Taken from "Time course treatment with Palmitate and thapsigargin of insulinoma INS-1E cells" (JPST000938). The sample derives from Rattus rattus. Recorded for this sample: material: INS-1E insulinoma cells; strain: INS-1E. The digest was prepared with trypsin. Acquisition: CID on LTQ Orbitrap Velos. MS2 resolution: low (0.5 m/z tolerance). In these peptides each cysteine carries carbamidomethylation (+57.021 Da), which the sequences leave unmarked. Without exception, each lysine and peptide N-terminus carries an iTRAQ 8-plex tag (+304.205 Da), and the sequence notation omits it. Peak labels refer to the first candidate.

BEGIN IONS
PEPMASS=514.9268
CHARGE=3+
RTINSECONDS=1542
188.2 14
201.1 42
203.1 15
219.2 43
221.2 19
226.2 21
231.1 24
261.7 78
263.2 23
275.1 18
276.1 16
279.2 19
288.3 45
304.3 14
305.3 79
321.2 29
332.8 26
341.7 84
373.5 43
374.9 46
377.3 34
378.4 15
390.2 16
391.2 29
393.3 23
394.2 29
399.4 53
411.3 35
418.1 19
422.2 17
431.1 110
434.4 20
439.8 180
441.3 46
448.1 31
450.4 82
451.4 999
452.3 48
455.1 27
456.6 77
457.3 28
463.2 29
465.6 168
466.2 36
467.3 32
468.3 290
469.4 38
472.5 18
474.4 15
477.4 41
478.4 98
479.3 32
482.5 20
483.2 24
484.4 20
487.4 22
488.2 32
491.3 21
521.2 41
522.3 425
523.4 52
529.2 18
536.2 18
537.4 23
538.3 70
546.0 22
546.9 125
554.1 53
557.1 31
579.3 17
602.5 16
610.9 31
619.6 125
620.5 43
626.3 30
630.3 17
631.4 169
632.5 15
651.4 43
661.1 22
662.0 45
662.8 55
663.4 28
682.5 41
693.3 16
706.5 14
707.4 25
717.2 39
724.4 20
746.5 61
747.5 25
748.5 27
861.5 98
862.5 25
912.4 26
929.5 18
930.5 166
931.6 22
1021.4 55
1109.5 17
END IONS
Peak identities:
mz,ion
341.7,y3++
399.4,y4++
431.1,b4++
451.4,y1
452.3,y1 13C
468.3,b1
469.4,b1 13C
522.3,y2
523.4,y2 13C
546.9,b6++
631.4,b2
632.5,b2 13C
682.5,y3
746.5,b3
747.5,b3 13C
861.5,b4
862.5,b4 13C
912.4,y5
1021.4,b5
Best match: YYDDCAK
Estimated probability: 0.99
Modified residues: only the fixed ones; Chemical formula: C54[13C]14H103N15[15N]2O21S; Calculated monoisotopic mass: 1541.7646 Da; Error: -3.9 ppm; Matched intensity: 47%; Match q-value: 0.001; Neutral mass: 1541.759 Da